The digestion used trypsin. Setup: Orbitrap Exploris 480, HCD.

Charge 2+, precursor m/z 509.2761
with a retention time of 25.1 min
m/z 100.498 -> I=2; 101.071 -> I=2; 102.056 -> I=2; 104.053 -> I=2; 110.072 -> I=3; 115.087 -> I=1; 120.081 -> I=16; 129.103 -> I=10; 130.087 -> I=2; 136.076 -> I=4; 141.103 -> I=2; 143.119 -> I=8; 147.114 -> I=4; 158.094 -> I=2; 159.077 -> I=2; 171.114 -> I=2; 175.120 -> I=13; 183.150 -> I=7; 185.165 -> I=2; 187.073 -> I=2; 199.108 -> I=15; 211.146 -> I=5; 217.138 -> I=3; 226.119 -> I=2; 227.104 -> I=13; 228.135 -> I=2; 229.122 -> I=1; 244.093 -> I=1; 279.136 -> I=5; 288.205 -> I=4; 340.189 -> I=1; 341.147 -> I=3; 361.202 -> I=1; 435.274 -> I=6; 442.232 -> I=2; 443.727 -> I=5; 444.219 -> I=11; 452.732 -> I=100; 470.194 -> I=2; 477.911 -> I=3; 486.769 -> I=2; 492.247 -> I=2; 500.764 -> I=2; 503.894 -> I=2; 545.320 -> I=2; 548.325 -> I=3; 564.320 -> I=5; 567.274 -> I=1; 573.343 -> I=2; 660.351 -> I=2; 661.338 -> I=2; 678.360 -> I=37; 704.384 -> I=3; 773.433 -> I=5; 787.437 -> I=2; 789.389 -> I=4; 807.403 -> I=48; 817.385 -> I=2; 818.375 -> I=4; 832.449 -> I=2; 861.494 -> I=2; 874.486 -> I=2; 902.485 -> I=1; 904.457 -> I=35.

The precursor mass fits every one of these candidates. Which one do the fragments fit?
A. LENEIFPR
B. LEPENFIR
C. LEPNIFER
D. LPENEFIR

Candidate D: LPENEFIR.

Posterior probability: 99%
Fragment assignments: imm. E (102.056), imm. F (120.081), y1-NH3 (158.094), y1 (175.120), a2 (183.150), PE-CO internal (199.108), b2 (211.146), PE internal (227.104), EN internal (244.093), y2 (288.205), b3 (340.189), PEN internal (341.147), y3 (435.274), y7-H2O++ (443.727), y7-NH3++ (444.219), y7++ (452.732), PENE internal (470.194), precursor-NH3++ (500.764), y4 (564.320), y5-H2O (660.351), y5-NH3 (661.338), y5 (678.360), y6-H2O (789.389), y6 (807.403), y7 (904.457)